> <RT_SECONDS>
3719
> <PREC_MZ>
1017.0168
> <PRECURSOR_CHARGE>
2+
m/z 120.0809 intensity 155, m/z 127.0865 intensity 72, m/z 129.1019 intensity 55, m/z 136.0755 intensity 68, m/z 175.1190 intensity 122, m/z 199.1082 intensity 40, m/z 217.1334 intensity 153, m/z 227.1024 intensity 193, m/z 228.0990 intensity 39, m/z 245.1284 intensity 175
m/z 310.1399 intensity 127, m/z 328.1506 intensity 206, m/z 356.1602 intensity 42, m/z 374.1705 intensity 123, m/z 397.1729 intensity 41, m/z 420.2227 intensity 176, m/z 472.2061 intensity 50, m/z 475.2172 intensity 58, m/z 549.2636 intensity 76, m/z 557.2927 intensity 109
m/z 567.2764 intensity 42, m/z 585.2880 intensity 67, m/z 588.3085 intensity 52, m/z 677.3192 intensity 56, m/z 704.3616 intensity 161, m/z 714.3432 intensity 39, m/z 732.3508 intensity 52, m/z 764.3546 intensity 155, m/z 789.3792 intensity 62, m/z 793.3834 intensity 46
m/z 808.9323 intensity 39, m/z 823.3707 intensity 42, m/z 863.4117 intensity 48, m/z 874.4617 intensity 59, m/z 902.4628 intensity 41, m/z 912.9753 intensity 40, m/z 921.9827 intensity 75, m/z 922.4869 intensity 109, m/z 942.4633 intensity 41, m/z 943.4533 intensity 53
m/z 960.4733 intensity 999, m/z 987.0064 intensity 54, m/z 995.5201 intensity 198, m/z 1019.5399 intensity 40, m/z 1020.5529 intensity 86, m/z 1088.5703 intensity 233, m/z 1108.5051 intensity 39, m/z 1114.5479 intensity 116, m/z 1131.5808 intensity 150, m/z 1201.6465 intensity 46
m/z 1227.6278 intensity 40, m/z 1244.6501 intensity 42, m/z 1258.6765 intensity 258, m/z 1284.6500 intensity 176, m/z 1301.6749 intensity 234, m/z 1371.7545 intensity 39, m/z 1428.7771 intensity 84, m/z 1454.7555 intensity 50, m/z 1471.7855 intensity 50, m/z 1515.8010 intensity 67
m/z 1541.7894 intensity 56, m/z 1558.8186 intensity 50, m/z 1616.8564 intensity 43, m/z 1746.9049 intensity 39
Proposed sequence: FPETSGLGIK[+43.0058]PVSQEGTSR [90%]
PTMs: carbamylation on K10; Molecular formula: C87H141N25O31; Share of listed intensity explained: 70%; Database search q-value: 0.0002; Source protein: Isocitrate dehydrogenase [NADP] (PTSG_00673, F2TX56); Protein positions: 203-221; Species: Salpingoeca rosetta; Order not fixed by the main ion series: F1-P2, G6-L7, G16-S18
Peaks accounted for: imm. F = 120.0809, y1+ = 175.1190, int PE-CO = 199.1082, a2+ = 217.1334, int PE = 227.1024, b2+ = 245.1284, int PET-H2O = 310.1399, int PET = 328.1506, b3-H2O+ = 356.1602, b3+ = 374.1705, y4+ = 420.2227, int PETSG = 472.2061, b4+ = 475.2172, y5+ = 549.2636, y10-H2O++ = 557.2927, int PETSGL = 585.2880, y6+ = 677.3192, a7+ = 704.3616, b7-H2O+ = 714.3432, b7+ = 732.3508, y7+ = 764.3546, b8+ = 789.3792, y8+ = 863.4117, a9+ = 874.4617, b9+ = 902.4628, y9-H2O+ = 942.4633, y9-NH3+ = 943.4533, y9+ = 960.4733, y10-NH3+ = 1114.5479, y10+ = 1131.5808, y11-NH3+ = 1227.6278, y11+ = 1244.6501, y12-NH3+ = 1284.6500, y12+ = 1301.6749, y14-NH3+ = 1454.7555, y14+ = 1471.7855, y15-NH3+ = 1541.7894, y15+ = 1558.8186

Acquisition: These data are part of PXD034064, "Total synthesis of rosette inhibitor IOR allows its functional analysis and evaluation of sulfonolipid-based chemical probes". Proteins were digested with trypsin.